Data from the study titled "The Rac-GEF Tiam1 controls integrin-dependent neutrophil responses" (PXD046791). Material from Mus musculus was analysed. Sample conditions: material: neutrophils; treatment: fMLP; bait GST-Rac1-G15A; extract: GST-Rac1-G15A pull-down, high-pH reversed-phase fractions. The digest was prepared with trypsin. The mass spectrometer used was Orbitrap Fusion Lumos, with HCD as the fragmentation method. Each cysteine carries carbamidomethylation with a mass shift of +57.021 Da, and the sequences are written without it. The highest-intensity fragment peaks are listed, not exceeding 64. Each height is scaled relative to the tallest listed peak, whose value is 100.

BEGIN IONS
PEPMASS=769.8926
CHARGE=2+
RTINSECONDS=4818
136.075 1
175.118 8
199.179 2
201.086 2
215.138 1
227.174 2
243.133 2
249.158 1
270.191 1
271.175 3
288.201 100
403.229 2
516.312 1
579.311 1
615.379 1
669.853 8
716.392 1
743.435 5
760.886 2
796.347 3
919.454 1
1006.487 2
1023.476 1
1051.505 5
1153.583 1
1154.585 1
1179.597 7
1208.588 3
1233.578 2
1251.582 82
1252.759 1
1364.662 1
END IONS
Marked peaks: 288.20 -> y(2), 1251.58 -> b(12), 669.85 -> y(12)(2+), 175.12 -> y(1), 743.44 -> y(7), 796.35 -> b(7), 271.18 -> y(2)-17, 1208.59 -> y(11)-17, 403.23 -> y(3), 760.89 -> parent-18(2+), 243.13 -> int(EI), 1233.58 -> b(12)-18, 201.09 -> b(2), 516.31 -> y(4), 1364.66 -> b(13), 215.14 -> int(EI-28), 615.38 -> y(5), 1023.48 -> b(10), 270.19 -> y(2)-18
Call: AEISMLEGAVLDIR and a sodium ion in place of a proton (+21.982 Da), position not fixed by the fragments (90%)